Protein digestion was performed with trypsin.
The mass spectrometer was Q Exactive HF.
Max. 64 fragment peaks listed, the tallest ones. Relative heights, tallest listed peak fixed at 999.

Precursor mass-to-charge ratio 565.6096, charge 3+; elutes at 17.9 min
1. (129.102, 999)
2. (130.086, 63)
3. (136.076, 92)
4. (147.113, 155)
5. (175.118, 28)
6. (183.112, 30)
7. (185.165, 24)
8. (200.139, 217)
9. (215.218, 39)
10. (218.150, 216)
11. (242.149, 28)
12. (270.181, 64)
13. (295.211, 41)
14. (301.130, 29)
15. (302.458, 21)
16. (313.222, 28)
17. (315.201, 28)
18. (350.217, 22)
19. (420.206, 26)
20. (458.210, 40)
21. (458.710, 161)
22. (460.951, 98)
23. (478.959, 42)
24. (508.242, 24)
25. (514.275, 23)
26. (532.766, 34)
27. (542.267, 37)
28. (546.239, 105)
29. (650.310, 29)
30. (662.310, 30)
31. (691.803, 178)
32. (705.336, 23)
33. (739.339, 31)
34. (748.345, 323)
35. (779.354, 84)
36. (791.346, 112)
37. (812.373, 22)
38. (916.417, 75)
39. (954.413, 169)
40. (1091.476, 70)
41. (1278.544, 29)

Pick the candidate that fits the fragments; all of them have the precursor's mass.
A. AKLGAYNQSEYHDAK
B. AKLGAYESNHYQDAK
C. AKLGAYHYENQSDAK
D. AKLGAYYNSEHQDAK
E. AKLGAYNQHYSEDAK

The answer is AKLGAYHYENQSDAK, option C.

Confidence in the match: 0.99
Ion assignments:
147.113,y1
218.150,y2
420.206,y4
662.310,y6
791.346,y7
954.413,y8
1091.476,y9
546.239,y9^2+
691.803,y12^2+
748.345,y13^2+
200.139,b2
313.222,b3
739.339,b13^2+
129.102,y1-H2O
130.086,y1-NH3
183.112,b2-NH3
295.211,b3-H2O
242.149,internal-LGA
301.130,internal-YH
136.076,Y immonium